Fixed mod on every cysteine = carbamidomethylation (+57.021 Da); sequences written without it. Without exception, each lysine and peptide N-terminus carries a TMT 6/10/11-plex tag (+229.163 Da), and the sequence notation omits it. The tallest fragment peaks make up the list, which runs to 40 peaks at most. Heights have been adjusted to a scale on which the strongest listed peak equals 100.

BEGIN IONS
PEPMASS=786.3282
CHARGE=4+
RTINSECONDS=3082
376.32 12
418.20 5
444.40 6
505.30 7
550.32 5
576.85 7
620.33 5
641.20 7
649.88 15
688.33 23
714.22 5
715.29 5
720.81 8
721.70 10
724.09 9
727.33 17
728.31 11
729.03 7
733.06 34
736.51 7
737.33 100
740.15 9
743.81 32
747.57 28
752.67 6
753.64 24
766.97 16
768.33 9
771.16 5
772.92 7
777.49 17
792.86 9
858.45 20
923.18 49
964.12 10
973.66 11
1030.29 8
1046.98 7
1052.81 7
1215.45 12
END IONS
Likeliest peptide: QQHVISTEEGDMMETNS[Phospho]T[Phospho]DDEK
Estimated confidence: 70%
Also possible: QQHVISTEEGDMMET[Phospho]NS[Phospho]TDDEK (20%); QQHVISTEEGDMMET[Phospho]NST[Phospho]DDEK (10%)
From protein: Histone deacetylase complex subunit SAP130 (SAP130, Q9H0E3)
Residues: 839-860
Species: Homo sapiens
Fragment assignments for the first candidate: 376.32 y(1); 418.20 b(5)^2; 505.30 y(2); 550.32 y(7)-H3PO4^2; 576.85 b(8)^2; 620.33 y(3); 649.88 y(8)^2; 714.22 y(9)^2; 727.33 b(11)^2; 792.86 b(12)^2; 858.45 b(13)^2; 923.18 b(14)^2; 973.66 b(15)^2; 1030.29 b(16)^2

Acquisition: Biological source: Homo sapiens. Digestion of the proteins employed trypsin. Spectra were recorded on Orbitrap Fusion Lumos using CID fragmentation. Fragment masses are of low resolution, good to about 0.5 m/z.